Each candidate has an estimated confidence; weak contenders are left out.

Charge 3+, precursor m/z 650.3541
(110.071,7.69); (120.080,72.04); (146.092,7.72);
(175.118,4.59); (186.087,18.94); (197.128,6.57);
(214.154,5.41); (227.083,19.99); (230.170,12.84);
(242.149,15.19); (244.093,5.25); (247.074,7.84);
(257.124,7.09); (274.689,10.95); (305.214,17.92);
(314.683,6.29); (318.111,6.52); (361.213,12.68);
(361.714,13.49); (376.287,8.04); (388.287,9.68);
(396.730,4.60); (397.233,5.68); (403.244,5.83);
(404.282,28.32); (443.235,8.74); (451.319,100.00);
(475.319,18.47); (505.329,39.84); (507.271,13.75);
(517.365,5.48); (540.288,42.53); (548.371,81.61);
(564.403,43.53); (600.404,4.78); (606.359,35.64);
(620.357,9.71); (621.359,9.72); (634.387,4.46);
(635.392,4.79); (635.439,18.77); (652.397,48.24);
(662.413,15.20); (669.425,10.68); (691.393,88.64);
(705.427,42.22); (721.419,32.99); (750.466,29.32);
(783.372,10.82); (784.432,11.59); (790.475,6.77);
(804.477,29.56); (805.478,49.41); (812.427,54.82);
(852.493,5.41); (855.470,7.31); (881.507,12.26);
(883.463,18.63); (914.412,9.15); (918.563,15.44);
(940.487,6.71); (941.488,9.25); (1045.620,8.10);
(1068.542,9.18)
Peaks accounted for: 451.319 -> y1 +K[+304.2071]; 564.403 -> y2 +L; 635.439 -> y3 +A; 750.466 -> y4 +D; 881.507 -> y5 +M; 404.282 -> b1 +[+304.2071]-V; 505.329 -> b2 +T; 652.397 -> b3 +F; 812.427 -> b4 +C[+57.0215]; 883.463 -> b5 +A; 940.487 -> b6 +G; 1068.542 -> b7 +Q; 634.387 -> b3-H2O; 376.287 -> a1; 784.432 -> a4; 855.470 -> a5; 257.124 -> internal-AGQ; 318.111 -> internal-MDA; 120.080 -> F immonium; 305.214 -> tag ion
Best hit: [+304.2071]-VTFC[+57.0215]AGQMDALK[+304.2071]
Confidence: 0.99
Competing matches: nothing close
Chemical formula: C73[13C]14H143N17[15N]4O24S2
Precursor mass error: -0.1 ppm
Backbone bonds with an ion: 11 of 11
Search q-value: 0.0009

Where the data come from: The digestion used trypsin. The data come from Orbitrap Exploris 480. Fragments with a clear isotope pattern were recalculated as singly charged ions.